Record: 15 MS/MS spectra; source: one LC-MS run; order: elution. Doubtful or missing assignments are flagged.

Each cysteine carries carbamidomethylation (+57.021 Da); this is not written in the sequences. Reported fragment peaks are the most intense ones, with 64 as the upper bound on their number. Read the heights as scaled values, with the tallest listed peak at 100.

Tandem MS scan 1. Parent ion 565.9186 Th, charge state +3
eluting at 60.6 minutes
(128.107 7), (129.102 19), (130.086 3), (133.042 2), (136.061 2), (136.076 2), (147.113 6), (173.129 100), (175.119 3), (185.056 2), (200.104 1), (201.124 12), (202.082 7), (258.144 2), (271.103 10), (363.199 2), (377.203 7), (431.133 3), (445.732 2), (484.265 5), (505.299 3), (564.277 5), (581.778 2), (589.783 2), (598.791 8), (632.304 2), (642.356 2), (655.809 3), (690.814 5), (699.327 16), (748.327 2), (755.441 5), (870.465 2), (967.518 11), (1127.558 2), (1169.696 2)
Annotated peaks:
* 129.102 = y1-H2O
* 130.086 = y1-NH3
* 133.042 = immonium C(cam)
* 147.113 = y1
* 173.129 = a2
* 201.124 = b2
* 202.082 = int(SN)
* 258.144 = y2-H2O
* 377.203 = y3
* 484.265 = y8++
* 505.299 = y4
* 564.277 = y9++
* 598.791 = y10-H3PO4++
* 642.356 = y5
* 655.809 = y11-H3PO4++
* 699.327 = y12-H3PO4++
* 748.327 = y12++
* 755.441 = y6
* 870.465 = y7
* 967.518 = y8
* 1127.558 = y9
Assignment: SISNS(ph)CPDLHKTEK
Confidence in the match: 98%
Formula: C66H111N20O28PS; Monoisotopic mass: 1694.7335 Da; Mass error: +0.3 ppm; Bonds covered: 9 of 13; Organism: Caenorhabditis elegans

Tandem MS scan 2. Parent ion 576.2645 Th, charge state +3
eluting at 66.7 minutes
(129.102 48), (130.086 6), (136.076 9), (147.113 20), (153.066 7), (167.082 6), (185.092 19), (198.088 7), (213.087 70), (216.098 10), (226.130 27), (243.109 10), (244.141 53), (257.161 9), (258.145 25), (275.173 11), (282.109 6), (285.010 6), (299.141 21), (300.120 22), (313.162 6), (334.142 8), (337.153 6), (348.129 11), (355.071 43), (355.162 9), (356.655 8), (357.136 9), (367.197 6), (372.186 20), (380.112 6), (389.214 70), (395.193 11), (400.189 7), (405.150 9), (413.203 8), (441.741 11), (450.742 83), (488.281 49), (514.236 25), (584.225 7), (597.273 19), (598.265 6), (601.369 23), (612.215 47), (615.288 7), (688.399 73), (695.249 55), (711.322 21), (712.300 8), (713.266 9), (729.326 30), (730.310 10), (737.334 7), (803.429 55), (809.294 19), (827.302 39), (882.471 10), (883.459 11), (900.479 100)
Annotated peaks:
* 129.102 = y1-H2O
* 130.086 = y1-NH3
* 147.113 = y1
* 185.092 = int(PD-CO)
* 198.088 = int(NT-H2O)
* 213.087 = int(PD)
* 216.098 = int(NT)
* 226.130 = b2-H2O
* 243.109 = int(NQ)
* 244.141 = b2
* 257.161 = y2-H2O
* 258.145 = y2-NH3
* 275.173 = y2
* 282.109 = int(PDS-H2O)
* 300.120 = int(PDS)
* 313.162 = b3-H3PO4
* 348.129 = b6-H2O++
* 357.136 = b6++
* 372.186 = y3-NH3
* 389.214 = y3
* 400.189 = b4-H3PO4
* 405.150 = b7-H2O++
* 413.203 = int(PDSL)
* 441.741 = y8-H2O++
* 450.742 = y8++
* 488.281 = y4
* 514.236 = b5-H3PO4
* 601.369 = y5
* 612.215 = b5
* 615.288 = b6-H3PO4
* 688.399 = y6
* 695.249 = b6-H2O
* 713.266 = b6
* 729.326 = b7-H3PO4
* 803.429 = y7
* 809.294 = b7-H2O
* 827.302 = b7
* 882.471 = y8-H2O
* 883.459 = y8-NH3
* 900.479 = y8
Assignment: RSS(ph)SNTNPDSLVNQK
Confidence in the match: 50%
Other contenders: RS(ph)SSNTNPDSLVNQK (confidence 30%); RSSS(ph)NTNPDSLVNQK (confidence 20%)
These differ only in where the modification sits.
Organism: Caenorhabditis elegans

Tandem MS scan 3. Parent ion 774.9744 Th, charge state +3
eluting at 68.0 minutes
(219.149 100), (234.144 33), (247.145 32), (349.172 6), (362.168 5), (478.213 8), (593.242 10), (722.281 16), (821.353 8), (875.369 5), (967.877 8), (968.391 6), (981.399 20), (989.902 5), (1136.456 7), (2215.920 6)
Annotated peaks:
* 219.149 = a2
* 234.144 = y2
* 247.145 = b2
* 349.172 = y3
* 362.168 = b3
* 478.213 = y4
* 593.242 = y5
* 722.281 = y6
* 821.353 = y7
* 875.369 = y16-H3PO4++
* 989.902 = y18-H3PO4++
* 1136.456 = y10
Assignment: FVDNEGETS(ph)KDAEVEDEDSK
Confidence in the match: 60%
Other contenders: FVDNEGET(ph)SKDAEVEDEDSK (confidence 40%)
These differ only in where the modification sits.
Organism: Caenorhabditis elegans

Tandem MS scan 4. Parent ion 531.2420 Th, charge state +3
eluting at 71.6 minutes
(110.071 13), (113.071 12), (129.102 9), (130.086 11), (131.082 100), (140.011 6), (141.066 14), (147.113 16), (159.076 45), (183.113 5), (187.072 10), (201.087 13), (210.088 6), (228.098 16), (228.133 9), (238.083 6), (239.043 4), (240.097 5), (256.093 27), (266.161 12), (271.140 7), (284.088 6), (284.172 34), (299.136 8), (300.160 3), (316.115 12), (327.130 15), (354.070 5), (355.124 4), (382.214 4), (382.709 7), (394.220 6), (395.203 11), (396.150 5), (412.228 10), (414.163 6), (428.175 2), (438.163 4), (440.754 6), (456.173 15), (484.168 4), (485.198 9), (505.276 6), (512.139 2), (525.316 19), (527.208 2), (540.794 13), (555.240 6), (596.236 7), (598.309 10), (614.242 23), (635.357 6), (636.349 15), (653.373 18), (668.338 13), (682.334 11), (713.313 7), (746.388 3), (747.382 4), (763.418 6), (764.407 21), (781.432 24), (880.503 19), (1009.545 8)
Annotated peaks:
* 110.071 = immonium H
* 129.102 = y1-H2O
* 130.086 = y1-NH3
* 131.082 = a2
* 141.066 = b2-H2O
* 147.113 = y1
* 159.076 = b2
* 187.072 = int(AD)
* 201.087 = int(AE)
* 228.098 = b3-H3PO4
* 228.133 = int(VQ)
* 239.043 = int(AS(ph))
* 266.161 = y2-H2O
* 284.172 = y2
* 299.136 = b4-H3PO4
* 316.115 = int(DAE)
* 354.070 = int(S(ph)AD)
* 382.709 = y6-NH3++
* 394.220 = y3-H2O
* 395.203 = y3-NH3
* 412.228 = y3
* 414.163 = b5-H3PO4
* 440.754 = y7++
* 485.198 = b6-H3PO4
* 505.276 = y8++
* 512.139 = b5
* 525.316 = y4
* 540.794 = y9++
* 598.309 = y10++
* 614.242 = b7-H3PO4
* 636.349 = y5-NH3
* 653.373 = y5
* 668.338 = y12-H3PO4++
* 713.313 = b8-H3PO4
* 764.407 = y6-NH3
* 781.432 = y6
* 880.503 = y7
* 1009.545 = y8
Assignment: SAS(ph)ADAEVQQLQHK
Confidence in the match: 85%
Other contenders: S(ph)ASADAEVQQLQHK (confidence 10%)
These differ only in where the modification sits.
Formula: C62H103N20O27P; Monoisotopic mass: 1590.7039 Da; Mass error: +0.2 ppm; Bonds covered: 11 of 13; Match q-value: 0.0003; Organism: Caenorhabditis elegans

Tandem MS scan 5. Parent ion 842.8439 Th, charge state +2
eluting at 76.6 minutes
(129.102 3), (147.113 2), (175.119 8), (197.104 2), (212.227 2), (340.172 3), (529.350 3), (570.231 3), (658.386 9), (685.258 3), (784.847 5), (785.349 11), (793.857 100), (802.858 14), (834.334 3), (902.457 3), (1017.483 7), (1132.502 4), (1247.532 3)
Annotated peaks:
* 175.119 = y1
* 197.104 = b2-NH3
* 340.172 = b4-H3PO4
* 529.350 = y4
* 570.231 = b6-H3PO4
* 658.386 = y5
* 685.258 = b7-H3PO4
* 793.857 = parent-H3PO4++
* 834.334 = parent-NH3++
* 902.457 = y7
* 1017.483 = y8
* 1132.502 = y9
* 1247.532 = y10
Assignment: GRGS(ph)DDDEDELLQR
Confidence in the match: 99%
Formula: C62H102N21O32P; Monoisotopic mass: 1683.6737 Da; Mass error: -0.3 ppm; Bonds covered: 7 of 13; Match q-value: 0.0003; Organism: Caenorhabditis elegans

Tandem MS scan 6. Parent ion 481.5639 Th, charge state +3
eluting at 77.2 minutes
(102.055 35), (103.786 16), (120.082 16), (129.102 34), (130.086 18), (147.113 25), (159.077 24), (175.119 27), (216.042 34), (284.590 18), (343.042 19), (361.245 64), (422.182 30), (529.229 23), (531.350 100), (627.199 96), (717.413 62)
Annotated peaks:
* 102.055 = immonium E
* 129.102 = y1-H2O
* 130.086 = y1-NH3
* 147.113 = y1
* 361.245 = y3
* 529.229 = b5-H3PO4
* 531.350 = y5
* 627.199 = b5
* 717.413 = y7
Assignment: KS(ph)SEDVGEGITLK
Confidence in the match: 55%
Other contenders: KSS(ph)EDVGEGITLK (confidence 35%)
These differ only in where the modification sits.
Organism: Caenorhabditis elegans

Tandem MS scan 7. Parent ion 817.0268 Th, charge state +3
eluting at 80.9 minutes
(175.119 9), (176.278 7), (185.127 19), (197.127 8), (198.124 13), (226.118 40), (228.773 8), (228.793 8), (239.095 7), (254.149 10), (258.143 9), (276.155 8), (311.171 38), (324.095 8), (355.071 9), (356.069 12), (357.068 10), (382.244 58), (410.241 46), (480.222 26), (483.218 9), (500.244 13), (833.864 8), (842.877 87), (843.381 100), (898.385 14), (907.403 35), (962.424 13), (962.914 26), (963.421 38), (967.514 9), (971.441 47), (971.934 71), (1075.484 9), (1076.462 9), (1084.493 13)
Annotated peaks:
* 185.127 = b2
* 254.149 = b3-H3PO4
* 258.143 = y2-H2O
* 276.155 = y2
* 311.171 = b4-H3PO4
* 324.095 = int(S(ph)GV)
* 410.241 = b5-H3PO4
* 483.218 = y4-NH3
* 500.244 = y4
* 833.864 = y14-H2O++
* 842.877 = y14++
* 843.381 = y14++ M+1
* 898.385 = y15-H2O++
* 907.403 = y15++
* 962.424 = y16-H2O++
* 962.914 = y16-NH3++
* 963.421 = y16-NH3++ M+1
* 971.441 = y16++
Assignment: ALS(ph)GVQEPEDRPENFAESHEK
Confidence in the match: 90%
Formula: C100H154N29O41P; Monoisotopic mass: 2448.0595 Da; Mass error: -0.4 ppm; Bonds covered: 6 of 20; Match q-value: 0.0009; Organism: Caenorhabditis elegans

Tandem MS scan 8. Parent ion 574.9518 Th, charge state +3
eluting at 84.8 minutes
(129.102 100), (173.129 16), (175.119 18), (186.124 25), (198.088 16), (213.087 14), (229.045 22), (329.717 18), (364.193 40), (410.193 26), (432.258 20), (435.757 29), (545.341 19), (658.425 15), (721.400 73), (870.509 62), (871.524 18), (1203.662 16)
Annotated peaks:
* 175.119 = y1
* 186.124 = b2
* 329.717 = y5++
* 432.258 = y3
* 435.757 = y7++
* 545.341 = y4
* 658.425 = y5
* 870.509 = y7
Assignment: GKS(ph)ENGSLPDLIEKR
Confidence in the match: 55%
Other contenders: GKSENGS(ph)LPDLIEKR (confidence 35%)
These differ only in where the modification sits.
Organism: Caenorhabditis elegans

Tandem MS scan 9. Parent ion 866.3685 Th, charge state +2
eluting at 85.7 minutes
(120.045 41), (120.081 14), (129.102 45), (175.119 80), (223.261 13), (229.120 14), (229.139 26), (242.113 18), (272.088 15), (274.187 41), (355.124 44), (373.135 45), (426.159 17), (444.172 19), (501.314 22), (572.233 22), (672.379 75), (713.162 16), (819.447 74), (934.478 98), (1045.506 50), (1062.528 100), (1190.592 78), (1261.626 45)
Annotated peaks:
* 120.081 = immonium F
* 175.119 = y1
* 272.088 = b3-H3PO4
* 274.187 = y2
* 373.135 = b4-H3PO4
* 444.172 = b5-H3PO4
* 501.314 = y4
* 572.233 = b6-H3PO4
* 672.379 = y6
* 819.447 = y7
* 934.478 = y8
* 1045.506 = y9-NH3
* 1062.528 = y9
* 1190.592 = y10
* 1261.626 = y11
Assignment: S(ph)DSTAQQDFGNNIVR
Confidence in the match: 50%
Other contenders: SDS(ph)TAQQDFGNNIVR (confidence 45%)
These differ only in where the modification sits.
Organism: Caenorhabditis elegans

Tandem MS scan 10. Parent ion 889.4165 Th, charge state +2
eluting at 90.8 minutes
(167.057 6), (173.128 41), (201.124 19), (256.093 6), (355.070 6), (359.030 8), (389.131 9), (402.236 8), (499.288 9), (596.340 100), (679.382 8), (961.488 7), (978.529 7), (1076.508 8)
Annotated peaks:
* 173.128 = a2
* 201.124 = b2
* 389.131 = int(GSED)
* 402.236 = y4
* 499.288 = y5
* 596.340 = y6
* 679.382 = y7-H3PO4
* 961.488 = y9
* 978.529 = y10-H3PO4
* 1076.508 = y10
Assignment: SIGSEDIDALT(ph)PPPSAK
Confidence in the match: 90%
Formula: C73H121N18O31P; Monoisotopic mass: 1776.8183 Da; Mass error: +0.1 ppm; Bonds covered: 6 of 16; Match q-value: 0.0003; Organism: Caenorhabditis elegans

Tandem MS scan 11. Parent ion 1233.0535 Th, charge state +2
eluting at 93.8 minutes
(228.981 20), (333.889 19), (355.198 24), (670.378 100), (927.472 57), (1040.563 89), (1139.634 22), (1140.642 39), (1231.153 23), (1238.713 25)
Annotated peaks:
* 355.198 = y3-H2O
* 670.378 = y6
* 927.472 = y8
* 1040.563 = y9
* 1139.634 = y10
Assignment: ELQGS(ph)DSDEDAVVIEQPTVEPK
Confidence in the match: 30%
Other contenders: ELQGSDS(ph)DEDAVVIEQPTVEPK (confidence 30%)
These differ only in where the modification sits.

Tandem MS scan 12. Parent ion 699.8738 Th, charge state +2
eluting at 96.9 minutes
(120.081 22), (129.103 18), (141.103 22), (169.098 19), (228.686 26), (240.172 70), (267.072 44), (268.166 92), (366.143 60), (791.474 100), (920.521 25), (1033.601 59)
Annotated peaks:
* 129.103 = y1-H2O
* 169.098 = b2-H3PO4
* 267.072 = b2
* 268.166 = b3-H3PO4
* 366.143 = b3
* 791.474 = y7
* 920.521 = y8
* 1033.601 = y9
Assignment: S(ph)VVLEPIHISPK
Confidence in the match: 90%
Formula: C61H104N15O20P; Monoisotopic mass: 1397.7320 Da; Mass error: +0.8 ppm; Bonds covered: 4 of 11; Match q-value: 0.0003; Organism: Caenorhabditis elegans

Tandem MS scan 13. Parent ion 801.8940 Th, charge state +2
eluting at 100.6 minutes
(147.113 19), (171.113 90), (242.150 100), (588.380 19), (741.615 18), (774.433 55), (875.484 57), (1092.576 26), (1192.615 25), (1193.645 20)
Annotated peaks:
* 147.113 = y1
* 171.113 = b2
* 242.150 = b3
* 774.433 = y7
* 875.484 = y8
* 1192.615 = y11-H3PO4
Assignment: VAAAT(ph)SFTGETLNLK
Confidence in the match: 50%
Other contenders: VAAATS(ph)FTGETLNLK (confidence 45%)
These differ only in where the modification sits.
Organism: Caenorhabditis elegans

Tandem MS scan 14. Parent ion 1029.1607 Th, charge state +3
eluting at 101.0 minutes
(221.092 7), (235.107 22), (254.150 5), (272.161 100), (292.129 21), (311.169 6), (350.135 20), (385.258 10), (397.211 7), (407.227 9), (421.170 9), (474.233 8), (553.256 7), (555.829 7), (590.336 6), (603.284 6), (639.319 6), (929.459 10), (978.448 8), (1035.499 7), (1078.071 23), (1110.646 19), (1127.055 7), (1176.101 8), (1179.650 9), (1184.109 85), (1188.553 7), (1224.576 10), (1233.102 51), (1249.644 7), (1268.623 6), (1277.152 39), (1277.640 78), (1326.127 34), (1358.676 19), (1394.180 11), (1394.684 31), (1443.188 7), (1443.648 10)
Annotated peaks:
* 221.092 = int(YG)
* 235.107 = int(AY)
* 254.150 = b3-H2O
* 272.161 = b3
* 292.129 = int(AYG)
* 350.135 = int(YGE)
* 385.258 = y3
* 397.211 = int(PDAL)
* 421.170 = int(AYGE)
* 474.233 = b5-H2O
* 555.829 = y9++
* 590.336 = y10-H3PO4++
* 603.284 = b6-H2O
* 639.319 = y10++
* 929.459 = y16-H3PO4++
* 978.448 = y16++
* 1078.071 = y19-H3PO4++
* 1110.646 = y9
* 1127.055 = y19++
* 1179.650 = y10-H3PO4
* 1184.109 = y21-H3PO4++
* 1224.576 = y21-NH3++
* 1233.102 = y21++
* 1277.152 = y23-H3PO4++
* 1277.640 = y10
* 1326.127 = y23++
* 1358.676 = y24-H3PO4++
* 1394.180 = y25-H3PO4++
* 1394.684 = y25-H3PO4++ M+1
* 1443.188 = y25++
Assignment: SIAYGEPDALINYSQADS(ph)PSQKREPIR
Confidence in the match: 90%
Formula: C130H206N37O48P; Monoisotopic mass: 3084.4554 Da; Mass error: +1.6 ppm; Bonds covered: 9 of 26; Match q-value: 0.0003; Organism: Caenorhabditis elegans

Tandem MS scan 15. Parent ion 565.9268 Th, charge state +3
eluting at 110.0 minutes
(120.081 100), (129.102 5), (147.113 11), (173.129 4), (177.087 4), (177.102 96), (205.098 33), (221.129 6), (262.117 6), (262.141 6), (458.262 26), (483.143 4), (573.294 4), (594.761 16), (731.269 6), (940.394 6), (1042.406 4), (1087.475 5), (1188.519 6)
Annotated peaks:
* 120.081 = immonium F
* 129.102 = y1-H2O
* 147.113 = y1
* 177.102 = a2
* 205.098 = b2
* 262.117 = b3
* 262.141 = y2
Assignment: GFGFITFVDPS(ph)SVDK
Confidence in the match: 50%
Other contenders: GFGFITFVDPSS(ph)VDK (confidence 25%); GFGFIT(ph)FVDPSSVDK (confidence 15%)
These differ only in where the modification sits.
Organism: Caenorhabditis elegans

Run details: The sample material stems from Caenorhabditis elegans. The study asks how C. elegans encodes a learned salt concentration, and seeks neuronal targets of the kinase PKC-1. Neuron-specific proteins were biotinylated by pan-neuronal TurboID and enriched with streptavidin. Total and phosphopeptide profiles were then compared between pkc-1 loss-of-function mutants and worms expressing gain-of-function pkc-1 pan-neuronally, in triplicate. The sample: material: whole animals, neuronal proteins labelled by TurboID; genotype: pan-neuronal pkc-1(A160E) gain of function; pan-neuronal TurboID; time: young adult; extract: streptavidin-enriched proteins, phosphopeptides. Protein cleavage by trypsin. Mass spectrometer: Q Exactive HF. Fragmentation method: HCD.